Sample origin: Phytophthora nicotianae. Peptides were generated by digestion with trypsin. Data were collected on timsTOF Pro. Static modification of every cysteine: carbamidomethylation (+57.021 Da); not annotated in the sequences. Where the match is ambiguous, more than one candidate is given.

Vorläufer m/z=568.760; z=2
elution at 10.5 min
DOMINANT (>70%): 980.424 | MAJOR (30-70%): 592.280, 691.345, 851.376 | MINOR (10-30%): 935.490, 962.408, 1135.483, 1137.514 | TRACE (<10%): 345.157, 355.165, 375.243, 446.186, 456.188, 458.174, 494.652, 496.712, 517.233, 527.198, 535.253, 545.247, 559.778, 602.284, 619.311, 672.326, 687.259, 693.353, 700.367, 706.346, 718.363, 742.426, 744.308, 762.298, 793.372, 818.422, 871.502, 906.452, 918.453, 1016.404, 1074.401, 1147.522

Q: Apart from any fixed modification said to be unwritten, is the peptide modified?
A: Negative.

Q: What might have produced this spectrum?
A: GVECVGCVEK 0.99

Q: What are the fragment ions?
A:
* 535.253 = y4
* 545.247 = b5
* 592.280 = y5
* 691.345 = y6
* 762.298 = b7
* 851.376 = y7
* 962.408 = y8-H2O
* 980.424 = y8

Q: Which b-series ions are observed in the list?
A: b5 and b7.

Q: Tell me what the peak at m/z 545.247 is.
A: Peak m/z 545.247 -> b5: the first 5 residues (GVECV), charge 1+.

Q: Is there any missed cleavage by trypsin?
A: Zero.